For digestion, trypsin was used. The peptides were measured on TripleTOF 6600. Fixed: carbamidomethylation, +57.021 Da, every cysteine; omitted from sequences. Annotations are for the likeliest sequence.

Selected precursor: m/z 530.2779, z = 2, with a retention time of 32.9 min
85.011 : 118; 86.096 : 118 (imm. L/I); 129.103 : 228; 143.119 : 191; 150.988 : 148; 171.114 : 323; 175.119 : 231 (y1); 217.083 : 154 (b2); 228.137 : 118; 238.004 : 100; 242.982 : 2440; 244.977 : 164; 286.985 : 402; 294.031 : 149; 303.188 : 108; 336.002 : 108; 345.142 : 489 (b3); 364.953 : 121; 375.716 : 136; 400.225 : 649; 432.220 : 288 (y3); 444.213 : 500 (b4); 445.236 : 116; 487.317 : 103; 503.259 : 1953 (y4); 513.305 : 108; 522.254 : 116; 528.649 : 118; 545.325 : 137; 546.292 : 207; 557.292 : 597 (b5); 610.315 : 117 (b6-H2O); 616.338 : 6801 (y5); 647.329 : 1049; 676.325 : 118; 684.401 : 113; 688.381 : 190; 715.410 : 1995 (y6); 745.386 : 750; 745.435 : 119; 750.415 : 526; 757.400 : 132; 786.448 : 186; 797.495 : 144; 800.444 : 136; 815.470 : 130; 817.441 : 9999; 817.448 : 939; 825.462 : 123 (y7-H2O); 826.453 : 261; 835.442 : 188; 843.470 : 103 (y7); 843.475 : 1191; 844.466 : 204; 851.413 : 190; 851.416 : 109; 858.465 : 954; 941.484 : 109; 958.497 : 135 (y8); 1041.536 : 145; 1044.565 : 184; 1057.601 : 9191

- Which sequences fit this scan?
  TDQVLAEQR (confidence 0.99)

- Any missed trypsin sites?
  No missed sites.

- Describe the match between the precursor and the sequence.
  The m/z should be 530.2751 in theory, so the error is +5.3 ppm.

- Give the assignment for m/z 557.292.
  Peak at m/z 557.292, assigned b5: the first 5 residues (TDQVL), charge 1+.